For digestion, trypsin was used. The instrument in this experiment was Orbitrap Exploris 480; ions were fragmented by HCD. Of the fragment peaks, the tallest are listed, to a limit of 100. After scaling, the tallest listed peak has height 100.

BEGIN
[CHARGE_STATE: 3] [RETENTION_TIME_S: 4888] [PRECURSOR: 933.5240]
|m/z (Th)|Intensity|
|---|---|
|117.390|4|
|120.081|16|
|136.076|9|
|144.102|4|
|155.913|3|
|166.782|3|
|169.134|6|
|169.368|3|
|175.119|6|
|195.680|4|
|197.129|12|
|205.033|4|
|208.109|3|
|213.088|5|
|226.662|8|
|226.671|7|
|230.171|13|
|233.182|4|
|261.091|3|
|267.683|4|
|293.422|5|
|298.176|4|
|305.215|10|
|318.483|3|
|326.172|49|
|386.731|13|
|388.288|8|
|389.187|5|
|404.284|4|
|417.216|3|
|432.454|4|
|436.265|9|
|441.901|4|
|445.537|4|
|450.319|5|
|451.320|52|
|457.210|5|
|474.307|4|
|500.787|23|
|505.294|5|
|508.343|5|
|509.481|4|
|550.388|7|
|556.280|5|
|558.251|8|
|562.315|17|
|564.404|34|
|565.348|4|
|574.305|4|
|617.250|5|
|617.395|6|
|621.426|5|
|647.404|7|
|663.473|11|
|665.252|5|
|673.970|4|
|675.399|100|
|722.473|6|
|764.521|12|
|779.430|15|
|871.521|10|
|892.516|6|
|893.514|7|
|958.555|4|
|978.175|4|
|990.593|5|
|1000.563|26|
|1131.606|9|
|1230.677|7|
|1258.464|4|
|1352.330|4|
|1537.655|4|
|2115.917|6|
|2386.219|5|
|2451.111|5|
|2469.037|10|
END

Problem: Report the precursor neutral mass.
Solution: 2797.550 Da, found by subtracting 1.00728 from the m/z and multiplying the difference by 3.

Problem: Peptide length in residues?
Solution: The peptide is 21 residues long.

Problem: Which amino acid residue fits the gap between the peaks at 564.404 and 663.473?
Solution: The separation is 99.069, consistent with valine (V) at residue mass 99.068.

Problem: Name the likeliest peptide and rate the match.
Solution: [TMTpro]-AEGIPVEMVVIGDDSAFTVLK[TMTpro]
Probability correct: 0.99

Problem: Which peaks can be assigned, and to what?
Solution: 120.081: Imm-F; 169.134: int(PV-CO); 197.129: int(PV); 261.091: int(EM); 305.215: whole tag; 326.172: int(PVE); 451.320: y1; 457.210: int(PVEM); 505.294: b2; 556.280: int(PVEMV); 562.315: b3; 564.404: y2; 647.404: a4; 663.473: y3; 675.399: b4; 764.521: y4; 871.521: b6; 1000.563: b7; 1131.606: b8; 1230.677: b9

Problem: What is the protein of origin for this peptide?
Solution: Triokinase/FMN cyclase (TKFC, Q3LXA3), residues 127 to 147.